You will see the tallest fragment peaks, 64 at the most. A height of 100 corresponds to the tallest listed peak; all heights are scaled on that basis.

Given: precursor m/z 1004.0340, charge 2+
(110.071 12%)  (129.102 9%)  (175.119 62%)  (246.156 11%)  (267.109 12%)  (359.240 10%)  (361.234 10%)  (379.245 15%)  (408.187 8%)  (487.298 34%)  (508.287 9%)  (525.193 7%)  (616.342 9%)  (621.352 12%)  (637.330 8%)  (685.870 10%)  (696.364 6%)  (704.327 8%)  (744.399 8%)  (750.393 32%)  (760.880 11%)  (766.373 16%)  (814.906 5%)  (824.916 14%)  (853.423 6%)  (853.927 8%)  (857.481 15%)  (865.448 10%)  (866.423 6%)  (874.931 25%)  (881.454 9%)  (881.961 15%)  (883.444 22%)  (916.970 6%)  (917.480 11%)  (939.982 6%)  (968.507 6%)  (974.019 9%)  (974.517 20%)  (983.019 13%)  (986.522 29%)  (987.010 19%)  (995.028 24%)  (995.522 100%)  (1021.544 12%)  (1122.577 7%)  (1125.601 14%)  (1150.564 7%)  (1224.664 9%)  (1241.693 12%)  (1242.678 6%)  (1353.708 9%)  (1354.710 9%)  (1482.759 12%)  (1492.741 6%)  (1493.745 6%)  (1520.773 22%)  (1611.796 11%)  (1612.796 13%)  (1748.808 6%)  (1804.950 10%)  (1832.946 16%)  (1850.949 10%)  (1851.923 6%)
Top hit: KIHEEEVRELQEQLAR
Assignment confidence: 0.99
PTMs: none; Share of listed intensity explained: 82%; Backbone bonds with an ion: 15 of 15; Protein: Glial fibrillary acidic protein (GFAP, P14136); Residues: 202-217; Order not shown by the fragments: none
Labelled peaks: prec-NH3++ 995.522, y1+ 175.119, y4+ 487.298, y12++ 750.393, y8+ 986.522, y14-NH3++ 874.931, prec-H2O++ 995.028, y14++ 883.444, b12+ 1520.773, b15+ 1832.946, b6+ 766.373, b3+ 379.245, b14++ M+1 881.961, y7+ 857.481, b13++ 824.916, y9-NH3+ 1125.601, y13-NH3+ M+1 1612.796, internal HE 267.109, y12-NH3+ 1482.759, y10+ 1241.693, y10++ 621.352, b8+ 1021.544, imm H 110.071, b12++ 760.880, y2+ 246.156, y13-NH3+ 1611.796, b15++ M+1 917.480, b3-H2O+ 361.234, y11++ 685.870, a15+ 1804.950, y3+ 359.240, b7+ 865.448, y10-NH3+ 1224.664, b14++ 881.454, y11-NH3+ M+1 1354.710, y11-NH3+ 1353.708, b4+ 508.287, y5+ 616.342, y6+ 744.399, b5+ 637.330, internal HEEE 525.193, y8-H2O+ 968.507, b15++ 916.970, b11++ 696.364, y15++ 939.982, y13++ 814.906

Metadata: Sample species: Homo sapiens. The sample: clinical group: histologically normal; time: adult; material: spinal cord; extract: basic reversed-phase peptide fractionation; method: basic reversed-phase fractionation, LTQ Orbitrap Elite; fraction: 03. Digestion enzyme: trypsin. Fragmentation type: HCD.